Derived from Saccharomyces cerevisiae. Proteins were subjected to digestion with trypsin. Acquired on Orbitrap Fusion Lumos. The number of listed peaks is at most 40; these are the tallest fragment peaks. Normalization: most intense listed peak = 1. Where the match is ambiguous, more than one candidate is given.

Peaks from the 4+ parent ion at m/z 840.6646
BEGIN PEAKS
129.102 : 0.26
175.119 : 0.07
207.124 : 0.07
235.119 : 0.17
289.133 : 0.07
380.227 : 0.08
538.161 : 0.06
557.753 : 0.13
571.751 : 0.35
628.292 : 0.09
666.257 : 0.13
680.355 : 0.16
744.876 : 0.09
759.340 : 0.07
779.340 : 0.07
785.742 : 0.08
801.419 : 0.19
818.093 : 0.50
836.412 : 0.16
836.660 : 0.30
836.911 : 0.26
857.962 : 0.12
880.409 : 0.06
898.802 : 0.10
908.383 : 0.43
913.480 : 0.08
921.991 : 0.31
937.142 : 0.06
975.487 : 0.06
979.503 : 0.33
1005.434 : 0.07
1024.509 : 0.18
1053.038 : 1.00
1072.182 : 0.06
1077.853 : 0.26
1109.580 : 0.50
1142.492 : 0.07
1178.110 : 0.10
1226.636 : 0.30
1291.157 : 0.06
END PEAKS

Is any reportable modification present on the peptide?
Yes, the peptide bears carbamidomethylation on C2.

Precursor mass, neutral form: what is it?
By the relation M = (m/z − 1.00728) × 4, M is 3358.629 Da.

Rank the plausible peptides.
1. KC(+57.02)FDDIEPHIFDQLIEWGLEDRELSVR (0.99)

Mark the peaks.
175.12 is y1, 380.23 is y6^2, 680.36 is y11^2, 744.88 is y12^2, 801.42 is y13^2, 857.96 is y14^2, 921.99 is y15^2, 979.50 is y16^2, 1053.04 is y17^2, 1109.58 is y18^2, 1178.11 is y19^2, 785.74 is y19^3, 1226.64 is y20^2, 818.09 is y20^3, 1291.16 is y21^2, 898.80 is y22^3, 937.14 is y23^3, 975.49 is y24^3, 1024.51 is y25^3, 1077.85 is y26^3, 289.13 is b2, 666.26 is b5, 779.34 is b6, 908.38 is b7, 1005.43 is b8, 1142.49 is b9, 571.75 is b9^2, 628.29 is b10^2, 759.34 is b12^2, 913.48 is y15-NH3^2, 836.41 is precursor-NH3^4, 207.12 is int. PH-CO, 235.12 is int. PH, 538.16 is int. C(+57.02)FDD, 836.66 is precursor-NH3^4 M+1, 836.91 is precursor-NH3^4 M+2

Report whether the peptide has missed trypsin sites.
2 left uncut: after K1 and R22.

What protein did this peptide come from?
Condensin complex subunit 3 (YCG1, Q06680), residues 266 to 292.

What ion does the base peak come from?
m/z 1053.038: y17^2, the last 17 residues (FDQLIEWGLEDRELSVR), charge 2+.

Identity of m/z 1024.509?
The m/z 1024.509 peak is y25^3, meaning the last 25 residues (FDDIEPHIFDQLIEWGLEDRELSVR), charge 3+.